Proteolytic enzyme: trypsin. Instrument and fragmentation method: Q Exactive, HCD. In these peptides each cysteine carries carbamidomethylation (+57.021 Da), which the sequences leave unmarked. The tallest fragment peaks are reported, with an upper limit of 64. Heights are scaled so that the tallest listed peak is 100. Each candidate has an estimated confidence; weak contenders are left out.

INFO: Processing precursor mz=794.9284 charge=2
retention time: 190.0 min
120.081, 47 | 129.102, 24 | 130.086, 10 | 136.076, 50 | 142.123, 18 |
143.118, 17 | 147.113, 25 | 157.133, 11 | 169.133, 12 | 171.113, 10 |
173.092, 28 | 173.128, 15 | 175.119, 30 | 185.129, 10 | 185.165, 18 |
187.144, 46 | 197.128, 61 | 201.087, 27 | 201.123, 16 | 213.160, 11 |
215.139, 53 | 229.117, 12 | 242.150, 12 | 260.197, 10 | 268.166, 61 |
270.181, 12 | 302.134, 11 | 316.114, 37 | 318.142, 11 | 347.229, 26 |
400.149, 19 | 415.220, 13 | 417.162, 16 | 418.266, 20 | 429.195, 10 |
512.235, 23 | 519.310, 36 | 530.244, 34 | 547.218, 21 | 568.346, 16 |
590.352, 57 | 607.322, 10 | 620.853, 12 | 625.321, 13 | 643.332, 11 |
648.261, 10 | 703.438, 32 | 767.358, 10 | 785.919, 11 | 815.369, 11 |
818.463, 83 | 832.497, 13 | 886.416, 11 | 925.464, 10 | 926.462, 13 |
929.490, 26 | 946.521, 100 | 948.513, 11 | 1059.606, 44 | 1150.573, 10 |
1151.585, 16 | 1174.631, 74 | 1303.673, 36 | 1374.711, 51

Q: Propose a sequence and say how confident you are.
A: LTAEDLQDIATASLK
Certainty: 0.99
Other candidates: none

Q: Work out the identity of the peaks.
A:
* 129.102 = y1-18
* 130.086 = y1-17
* 147.113 = y1
* 157.133 = int IA-28
* 173.092 = int TA
* 173.128 = int SL-28
* 185.129 = int IA
* 187.144 = a2
* 197.128 = b2-18
* 201.087 = int AE
* 201.123 = int SL
* 215.139 = b2
* 229.117 = int DL
* 242.150 = int LQ
* 260.197 = y2
* 268.166 = b3-18
* 302.134 = int TAE
* 316.114 = int AED
* 347.229 = y3
* 415.220 = b4
* 417.162 = int TAED
* 418.266 = y4
* 429.195 = int AEDL
* 512.235 = b5-18
* 519.310 = y5
* 530.244 = b5
* 590.352 = y6
* 625.321 = b6-18
* 643.332 = b6
* 703.438 = y7
* 785.919 = p-18(2+)
* 818.463 = y8
* 886.416 = b8
* 929.490 = y9-17
* 946.521 = y9
* 1059.606 = y10
* 1174.631 = y11
* 1303.673 = y12
* 1374.711 = y13